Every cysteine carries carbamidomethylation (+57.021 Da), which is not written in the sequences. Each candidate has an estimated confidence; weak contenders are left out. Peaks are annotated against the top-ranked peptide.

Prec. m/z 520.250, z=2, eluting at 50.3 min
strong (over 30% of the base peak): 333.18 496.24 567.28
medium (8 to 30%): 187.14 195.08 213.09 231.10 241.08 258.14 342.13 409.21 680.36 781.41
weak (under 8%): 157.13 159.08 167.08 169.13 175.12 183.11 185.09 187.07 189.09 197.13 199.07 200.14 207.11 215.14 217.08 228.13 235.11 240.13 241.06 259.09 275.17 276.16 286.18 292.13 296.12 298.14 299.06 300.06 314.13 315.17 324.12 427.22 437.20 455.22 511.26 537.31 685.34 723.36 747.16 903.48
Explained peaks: 159.08 int. GE-CO, 187.07 int. GE, 187.14 int. TI-CO, 197.13 int. TI-H2O, 207.11 int. AY-CO, 215.14 int. TI, 231.10 a2, 235.11 int. AY, 241.08 b2-H2O, 258.14 y2-H2O, 259.09 b2, 276.16 y2, 286.18 int. TIA, 292.13 int. AYG, 315.17 y3-H2O, 333.18 y3, 342.13 b3-H2O, 455.22 b4-H2O, 496.24 y4, 567.28 y5, 680.36 y6, 781.41 y7
Matches:
- EETIAYGEK	very high, 99%
Intensity explained: 72%
Bonds covered: 6 of 8
Precursor neutral mass: 1038.485 Da

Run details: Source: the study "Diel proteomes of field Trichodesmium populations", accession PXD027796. Field populations of the nitrogen-fixing cyanobacterium Trichodesmium were sampled over a diel cycle in the subtropical Atlantic to follow day-night oscillations of the proteome. Colonies were collected in biological triplicate at several time points, and the study asks how photosynthesis and nitrogen fixation can occur together during the day. Sample conditions: organism: Trichodesmium; material: colonies of mixed morphology; setting: open ocean surface, subtropical Atlantic; extract: SDS protein extract, tryptic digest. Protein digestion was performed with trypsin. The instrument used was Q Exactive HF.